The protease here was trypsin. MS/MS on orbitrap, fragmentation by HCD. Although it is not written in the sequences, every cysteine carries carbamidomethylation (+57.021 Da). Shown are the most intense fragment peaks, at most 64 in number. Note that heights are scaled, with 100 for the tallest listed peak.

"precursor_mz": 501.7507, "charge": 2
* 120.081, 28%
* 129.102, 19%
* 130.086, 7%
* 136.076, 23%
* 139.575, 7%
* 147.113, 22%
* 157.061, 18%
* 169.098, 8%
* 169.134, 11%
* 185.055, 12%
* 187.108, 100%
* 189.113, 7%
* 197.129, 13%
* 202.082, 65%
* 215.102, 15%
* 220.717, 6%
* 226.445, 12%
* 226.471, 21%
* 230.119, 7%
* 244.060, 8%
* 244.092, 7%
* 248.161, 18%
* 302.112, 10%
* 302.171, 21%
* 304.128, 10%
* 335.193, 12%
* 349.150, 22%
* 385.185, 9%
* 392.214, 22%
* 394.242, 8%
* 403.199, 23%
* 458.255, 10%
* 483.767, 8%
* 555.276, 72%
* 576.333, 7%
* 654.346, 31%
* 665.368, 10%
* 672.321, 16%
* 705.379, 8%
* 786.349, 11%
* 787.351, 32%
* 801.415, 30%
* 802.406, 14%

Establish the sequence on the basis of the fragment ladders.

The precursor at m/z 501.7507 with charge 2+ has a neutral mass of 1001.487 Da.

Take water plus a proton (19.018) as the start and read the y series from the C-terminus:
y1 147.113: +128.095 = K
y2 248.161: +101.048 = T
y3 335.193: +87.032 = S
y4 392.214: +57.021 = G
y5 555.276: +163.062 = Y
y6 654.346: +99.070 = V
y7 801.415: +147.069 = F
Delta mass, final y ion to intact peptide (MH+): 201.08 = possibly N + S (order not shown)

b series, read from the N-terminus, beginning at a proton (1.007):
b2 202.082: +201.075 = possibly N + S (order not shown)
b3 349.150: +147.068 = F

Putting the steps together: [gap 201.075]FVYGSTK. This is not a full sequence.

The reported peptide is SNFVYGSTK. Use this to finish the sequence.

SN accounts for the 201.075 gap (calc. 201.075).
Calculated mass 1001.482 Da; observed 1001.487 Da.

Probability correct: 99%
Identified fragments: F immonium (120.08), y1-H2O (129.10), y1-NH3 (130.09), Y immonium (136.08), y1 (147.11), b2-NH3 (185.06), b2 (202.08), y2 (248.16), y3 (335.19), b3 (349.15), y4 (392.21), y5 (555.28), y6 (654.35), y7 (801.42)